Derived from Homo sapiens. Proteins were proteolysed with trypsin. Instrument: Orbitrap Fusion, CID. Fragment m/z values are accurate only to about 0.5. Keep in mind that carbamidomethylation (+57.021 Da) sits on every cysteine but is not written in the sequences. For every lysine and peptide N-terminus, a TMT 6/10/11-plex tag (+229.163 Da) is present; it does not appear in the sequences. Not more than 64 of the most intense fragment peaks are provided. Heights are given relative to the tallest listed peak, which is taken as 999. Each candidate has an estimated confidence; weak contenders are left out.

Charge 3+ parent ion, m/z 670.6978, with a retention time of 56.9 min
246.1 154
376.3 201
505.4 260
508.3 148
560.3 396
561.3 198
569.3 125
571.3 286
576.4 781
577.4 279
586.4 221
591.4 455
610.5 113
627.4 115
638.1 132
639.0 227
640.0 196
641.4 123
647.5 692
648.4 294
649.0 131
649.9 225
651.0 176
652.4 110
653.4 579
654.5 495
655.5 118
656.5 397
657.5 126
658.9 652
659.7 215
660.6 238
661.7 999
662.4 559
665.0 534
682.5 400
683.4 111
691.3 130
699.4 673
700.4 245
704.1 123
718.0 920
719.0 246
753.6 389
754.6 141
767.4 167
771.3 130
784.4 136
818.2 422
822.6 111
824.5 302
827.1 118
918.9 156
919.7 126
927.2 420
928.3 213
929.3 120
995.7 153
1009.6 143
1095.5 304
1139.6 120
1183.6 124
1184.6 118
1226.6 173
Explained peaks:
  376.3 y1 +K
  505.4 y2 +E
  576.4 y3 +A
  647.5 y4 +A
  784.4 y5 +H
  508.3 y8^2 +SGS
  656.5 y11^2 +PAQ
  827.1 y14^2 +NNL
  586.4 b3 +QNN
  699.4 b4 +L
  995.7 b7 +PAQ
  1139.6 b9 +SG
  1226.6 b10 +S
  682.5 b11^2 +H
  718.0 b12^2 +A
  753.6 b13^2 +A
  818.2 b14^2 +E
  767.4 y5-17
  569.3 b3-17
  665.0 p-18^3
  577.4 y3 isotope
  648.4 y4 isotope
  700.4 b4 isotope
Hits:
1. QNNLPAQSGSHAAEK, 99%
Mods: only the fixed ones | Chemical formula: C79[13C]8H142N24[15N]2O28 | Calculated monoisotopic mass: 2009.0696 Da | Precursor mass error: +1.0 ppm | Explained intensity: 44% | Backbone bonds with an ion: 10 of 14 | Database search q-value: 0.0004 | Source protein: Ankyrin repeat domain-containing protein 27 (ANKRD27, Q96NW4) | Neutral mass: 2009.072 Da